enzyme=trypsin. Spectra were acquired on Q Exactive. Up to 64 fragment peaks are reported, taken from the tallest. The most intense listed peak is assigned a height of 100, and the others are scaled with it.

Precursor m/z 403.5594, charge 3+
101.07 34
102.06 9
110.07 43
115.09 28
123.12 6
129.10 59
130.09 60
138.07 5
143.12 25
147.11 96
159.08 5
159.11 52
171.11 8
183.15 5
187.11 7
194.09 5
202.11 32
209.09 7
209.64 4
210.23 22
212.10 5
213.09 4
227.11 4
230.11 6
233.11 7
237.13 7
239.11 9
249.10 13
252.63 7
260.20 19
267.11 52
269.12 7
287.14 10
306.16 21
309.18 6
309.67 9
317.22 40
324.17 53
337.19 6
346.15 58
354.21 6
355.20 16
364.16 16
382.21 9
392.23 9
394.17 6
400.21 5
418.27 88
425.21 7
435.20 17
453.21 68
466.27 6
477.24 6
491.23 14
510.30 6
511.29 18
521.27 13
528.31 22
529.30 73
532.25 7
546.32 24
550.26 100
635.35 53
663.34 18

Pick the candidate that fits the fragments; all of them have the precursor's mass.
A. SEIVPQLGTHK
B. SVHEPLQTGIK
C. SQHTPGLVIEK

Option B: SVHEPLQTGIK.

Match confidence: confident
Peak labels: b5 550.26; y1 147.11; y4 418.27; y5-NH3 529.30; b4 453.21; y1-NH3 130.09; y1-H2O 129.10; internal HEP-H2O 346.15; a6 635.35; b3 324.17; internal HE 267.11; y3 2+ 159.11; Imm-H 110.07; y3 317.22; Imm-Q 101.07; internal GI-CO 143.12; y5 546.32; y5-H2O 528.31; b3-H2O 306.16; y2 260.20; b6 663.34; b4-H2O 435.20; internal HEP 364.16; internal HE-H2O 249.10; internal QTG 287.14; internal HE-CO 239.11; Imm-E 102.06; internal GI 171.11; internal VH 237.13; b2 187.11; a4 425.21; internal QTG-H2O 269.12; b5-H2O 532.25; internal HEPL 477.24; internal QT 230.11; internal TG 159.08; internal QT-H2O 212.10; b4 2+ 227.11; y4 2+ 209.64